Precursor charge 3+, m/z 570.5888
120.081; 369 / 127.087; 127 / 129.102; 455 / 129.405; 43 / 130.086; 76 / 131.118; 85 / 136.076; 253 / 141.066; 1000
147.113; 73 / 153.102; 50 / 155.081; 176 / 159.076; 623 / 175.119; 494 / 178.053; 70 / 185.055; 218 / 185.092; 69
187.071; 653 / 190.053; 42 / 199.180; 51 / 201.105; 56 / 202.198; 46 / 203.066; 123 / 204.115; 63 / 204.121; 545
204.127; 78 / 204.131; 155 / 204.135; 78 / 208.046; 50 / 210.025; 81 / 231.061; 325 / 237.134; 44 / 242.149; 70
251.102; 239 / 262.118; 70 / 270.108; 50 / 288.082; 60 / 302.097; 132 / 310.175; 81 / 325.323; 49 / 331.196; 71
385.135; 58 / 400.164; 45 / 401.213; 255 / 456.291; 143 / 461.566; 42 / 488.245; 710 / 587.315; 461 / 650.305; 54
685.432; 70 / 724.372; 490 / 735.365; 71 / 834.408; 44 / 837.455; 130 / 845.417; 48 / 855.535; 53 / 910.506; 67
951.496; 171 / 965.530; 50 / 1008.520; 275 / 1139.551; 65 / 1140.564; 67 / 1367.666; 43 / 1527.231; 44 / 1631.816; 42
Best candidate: ADDDGPMGNIHVSPER
Conf.: 99%
Competing matches: none
Formula: C69H108N22O27S; Intensity explained: 52%; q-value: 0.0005; Neutral mass: 1708.745 Da; Specificity: one end was not made by the enzyme; Residues the ladder does not order: A1-D2, D4-P6, P14-E15
Annotated peaks:
120.081; 369 (none) / 127.087; 127 (GP-CO internal) / 129.102; 455 (none) / 129.405; 43 (none) / 130.086; 76 (none) / 131.118; 85 (none) / 136.076; 253 (none) / 141.066; 1000 (none)
147.113; 73 (none) / 153.102; 50 (none) / 155.081; 176 (GP internal) / 159.076; 623 (a2) / 175.119; 494 (y1) / 178.053; 70 (none) / 185.055; 218 (none) / 185.092; 69 (SP internal)
187.071; 653 (b2) / 190.053; 42 (none) / 199.180; 51 (none) / 201.105; 56 (none) / 202.198; 46 (none) / 203.066; 123 (DD-CO internal) / 204.115; 63 (none) / 204.121; 545 (none)
204.127; 78 (none) / 204.131; 155 (none) / 204.135; 78 (none) / 208.046; 50 (none) / 210.025; 81 (none) / 231.061; 325 (DD internal) / 237.134; 44 (HV internal) / 242.149; 70 (none)
251.102; 239 (none) / 262.118; 70 (none) / 270.108; 50 (DGP internal) / 288.082; 60 (DDG internal) / 302.097; 132 (b3) / 310.175; 81 (none) / 325.323; 49 (none) / 331.196; 71 (none)
385.135; 58 (DDGP internal) / 400.164; 45 (PMGN internal) / 401.213; 255 (y3) / 456.291; 143 (none) / 461.566; 42 (none) / 488.245; 710 (y4) / 587.315; 461 (y5) / 650.305; 54 (PMGNIH internal)
685.432; 70 (none) / 724.372; 490 (y6) / 735.365; 71 (none) / 834.408; 44 (none) / 837.455; 130 (y7) / 845.417; 48 (none) / 855.535; 53 (none) / 910.506; 67 (none)
951.496; 171 (y8) / 965.530; 50 (none) / 1008.520; 275 (y9) / 1139.551; 65 (y10) / 1140.564; 67 (y10 iso1) / 1367.666; 43 (none) / 1527.231; 44 (none) / 1631.816; 42 (none)

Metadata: Enzymatic digestion was performed using trypsin. Tandem mass spectra were obtained on Q Exactive.